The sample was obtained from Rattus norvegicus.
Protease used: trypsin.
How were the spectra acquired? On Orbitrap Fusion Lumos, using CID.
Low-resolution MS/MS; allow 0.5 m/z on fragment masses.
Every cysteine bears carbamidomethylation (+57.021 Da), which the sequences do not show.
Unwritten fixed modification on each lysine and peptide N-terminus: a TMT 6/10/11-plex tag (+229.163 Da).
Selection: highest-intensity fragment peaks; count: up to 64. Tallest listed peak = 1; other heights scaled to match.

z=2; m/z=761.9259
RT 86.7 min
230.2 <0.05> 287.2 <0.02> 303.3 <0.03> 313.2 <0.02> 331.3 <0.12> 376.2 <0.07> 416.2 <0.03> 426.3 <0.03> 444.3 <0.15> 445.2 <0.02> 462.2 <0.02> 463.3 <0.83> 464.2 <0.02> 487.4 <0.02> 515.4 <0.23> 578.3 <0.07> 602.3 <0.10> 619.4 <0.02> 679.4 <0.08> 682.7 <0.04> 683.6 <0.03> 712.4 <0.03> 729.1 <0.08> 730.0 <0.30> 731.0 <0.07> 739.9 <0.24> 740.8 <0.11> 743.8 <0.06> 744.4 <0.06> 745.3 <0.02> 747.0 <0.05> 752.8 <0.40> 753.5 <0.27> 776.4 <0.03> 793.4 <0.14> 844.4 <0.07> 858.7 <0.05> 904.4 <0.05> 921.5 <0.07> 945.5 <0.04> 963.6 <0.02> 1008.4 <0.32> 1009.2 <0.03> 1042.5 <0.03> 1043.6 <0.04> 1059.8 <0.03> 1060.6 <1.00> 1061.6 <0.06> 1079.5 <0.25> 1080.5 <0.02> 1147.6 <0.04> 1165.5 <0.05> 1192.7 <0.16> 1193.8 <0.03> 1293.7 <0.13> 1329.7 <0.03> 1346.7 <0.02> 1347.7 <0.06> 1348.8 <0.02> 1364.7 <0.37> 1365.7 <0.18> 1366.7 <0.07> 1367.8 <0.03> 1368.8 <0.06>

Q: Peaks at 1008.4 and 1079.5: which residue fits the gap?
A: The gap equals 71.1 and corresponds to alanine (A), which has a residue mass of 71.0.

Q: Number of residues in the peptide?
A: The peptide is 10 residues long.

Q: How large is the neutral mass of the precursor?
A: 1521.837 Da, i.e. (m/z − 1.00728) × 2.

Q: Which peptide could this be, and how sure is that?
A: TLASQNTDSK 0.99

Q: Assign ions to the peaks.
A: 303.3 -> a1, 331.3 -> b1, 376.2 -> y1, 416.2 -> a2, 426.3 -> b2-H2O, 444.3 -> b2, 463.3 -> y2, 464.2 -> y2 isotope, 487.4 -> a3, 515.4 -> b3, 578.3 -> y3, 602.3 -> b4, 679.4 -> y4, 712.4 -> b5-H2O, 752.8 -> prec-H2O(2+), 776.4 -> y5-NH3, 793.4 -> y5, 844.4 -> b6, 904.4 -> y6-NH3, 921.5 -> y6, 945.5 -> b7, 1008.4 -> y7, 1042.5 -> b8-H2O, 1043.6 -> b8-NH3, 1060.6 -> b8, 1079.5 -> y8, 1080.5 -> y8 isotope, 1147.6 -> b9, 1192.7 -> y9, 1193.8 -> y9 isotope

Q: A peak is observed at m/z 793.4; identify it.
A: m/z: 793.4 | Ion: y5 | Description: the last 5 residues (NTDSK), charge 1+

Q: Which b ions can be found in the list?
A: b1, b2, b3, b4, b6, b7, b8 and b9.

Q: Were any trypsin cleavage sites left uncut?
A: No.

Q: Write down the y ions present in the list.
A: y1, y2, y3, y4, y5, y6, y7, y8 and y9.